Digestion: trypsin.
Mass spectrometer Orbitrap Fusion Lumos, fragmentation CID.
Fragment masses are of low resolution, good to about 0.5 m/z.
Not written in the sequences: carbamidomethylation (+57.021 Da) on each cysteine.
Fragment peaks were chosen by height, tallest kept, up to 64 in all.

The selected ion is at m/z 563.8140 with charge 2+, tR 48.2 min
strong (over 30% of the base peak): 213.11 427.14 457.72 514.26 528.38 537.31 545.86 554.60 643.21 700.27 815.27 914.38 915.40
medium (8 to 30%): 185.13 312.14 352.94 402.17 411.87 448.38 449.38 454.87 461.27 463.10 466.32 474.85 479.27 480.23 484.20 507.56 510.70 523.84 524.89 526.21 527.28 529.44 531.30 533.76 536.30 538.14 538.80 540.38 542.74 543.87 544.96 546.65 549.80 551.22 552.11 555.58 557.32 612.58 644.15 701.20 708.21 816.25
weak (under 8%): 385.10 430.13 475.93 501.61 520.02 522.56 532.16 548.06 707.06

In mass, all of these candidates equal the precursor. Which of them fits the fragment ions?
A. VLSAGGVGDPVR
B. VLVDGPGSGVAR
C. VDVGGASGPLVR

The answer is B.

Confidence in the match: 0.99
Assigned peaks: a2 at 185.13 | b2 at 213.11 | b3 at 312.14 | y4-NH3 at 385.10 | y4 at 402.17 | b4 at 427.14 | y10^2+ at 457.72 | b5 at 484.20 | y11^2+ at 514.26 | p-H2O^2+ at 554.60 | y7 at 643.21 | y7 13C at 644.15 | y8 at 700.27 | y8 13C at 701.20 | y9 at 815.27 | y9 13C at 816.25 | y10 at 914.38 | y10 13C at 915.40